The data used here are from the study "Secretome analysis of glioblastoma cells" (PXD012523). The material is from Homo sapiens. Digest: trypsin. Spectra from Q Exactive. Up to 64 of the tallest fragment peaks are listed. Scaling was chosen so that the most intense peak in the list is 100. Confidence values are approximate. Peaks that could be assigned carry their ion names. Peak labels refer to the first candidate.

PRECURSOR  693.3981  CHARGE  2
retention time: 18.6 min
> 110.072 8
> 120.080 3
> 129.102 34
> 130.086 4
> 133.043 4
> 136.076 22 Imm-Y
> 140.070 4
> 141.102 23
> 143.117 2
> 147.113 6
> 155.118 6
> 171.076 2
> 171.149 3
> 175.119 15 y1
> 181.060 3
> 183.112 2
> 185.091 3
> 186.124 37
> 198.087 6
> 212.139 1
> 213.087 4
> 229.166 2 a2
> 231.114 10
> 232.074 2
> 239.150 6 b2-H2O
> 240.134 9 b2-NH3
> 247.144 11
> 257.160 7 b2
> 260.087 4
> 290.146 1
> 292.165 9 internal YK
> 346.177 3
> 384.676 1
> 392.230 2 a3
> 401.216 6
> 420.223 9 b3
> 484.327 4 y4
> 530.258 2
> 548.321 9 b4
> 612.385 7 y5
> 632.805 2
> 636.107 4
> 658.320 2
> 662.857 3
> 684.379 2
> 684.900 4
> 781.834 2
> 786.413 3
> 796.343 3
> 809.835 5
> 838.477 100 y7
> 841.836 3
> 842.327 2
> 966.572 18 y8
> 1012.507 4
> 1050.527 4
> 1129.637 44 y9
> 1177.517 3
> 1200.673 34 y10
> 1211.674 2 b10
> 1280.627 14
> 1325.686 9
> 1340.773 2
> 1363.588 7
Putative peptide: K[+57.0215]AYKPEQPLVR, toss-up, 50% / [+57.0215]-KAYKPEQPLVR, long shot, 35%
The site of the modification is ambiguous.
Protein's organism: Homo sapiens
Neutral mass: 1384.782 Da